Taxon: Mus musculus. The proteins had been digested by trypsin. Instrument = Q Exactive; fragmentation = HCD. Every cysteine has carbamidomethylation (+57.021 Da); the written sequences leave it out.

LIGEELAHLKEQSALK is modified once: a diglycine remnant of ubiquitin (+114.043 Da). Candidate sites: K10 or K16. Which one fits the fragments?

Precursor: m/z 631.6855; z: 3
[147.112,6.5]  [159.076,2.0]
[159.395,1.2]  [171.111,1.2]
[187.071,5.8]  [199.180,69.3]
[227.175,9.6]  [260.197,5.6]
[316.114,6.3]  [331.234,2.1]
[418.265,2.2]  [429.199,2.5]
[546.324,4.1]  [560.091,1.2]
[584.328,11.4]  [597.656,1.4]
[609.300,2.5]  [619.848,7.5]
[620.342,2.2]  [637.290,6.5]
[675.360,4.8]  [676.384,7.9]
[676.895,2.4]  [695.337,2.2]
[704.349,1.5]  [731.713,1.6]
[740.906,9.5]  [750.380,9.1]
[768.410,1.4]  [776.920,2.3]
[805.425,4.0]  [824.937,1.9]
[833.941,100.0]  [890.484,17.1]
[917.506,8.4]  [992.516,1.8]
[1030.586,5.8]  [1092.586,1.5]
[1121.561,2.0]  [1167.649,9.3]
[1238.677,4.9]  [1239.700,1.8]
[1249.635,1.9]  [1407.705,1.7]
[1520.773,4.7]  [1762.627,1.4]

The residue carrying it is K10: LIGEELAHLK[+114.0429]EQSALK. y1 at 147.112, y2 at 260.197 and y6 at 675.360 will fit K10 but will not fit K16.

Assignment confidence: 0.99
What each peak is: 147.11 (y1), 159.08 (internal SA), 171.11 (internal IG), 187.07 (internal GE), 199.18 (a2), 227.18 (b2), 260.20 (y2), 316.11 (internal GEE), 331.23 (y3), 418.27 (y4), 429.20 (internal IGEE), 546.32 (y5), 584.33 (y9++), 619.85 (y10++), 675.36 (y6), 676.38 (y11++), 740.91 (y12++), 805.43 (y13++), 824.94 (y14-H2O++), 833.94 (y14++), 890.48 (y15++), 917.51 (y7), 1030.59 (y8), 1167.65 (y9), 1238.68 (y10)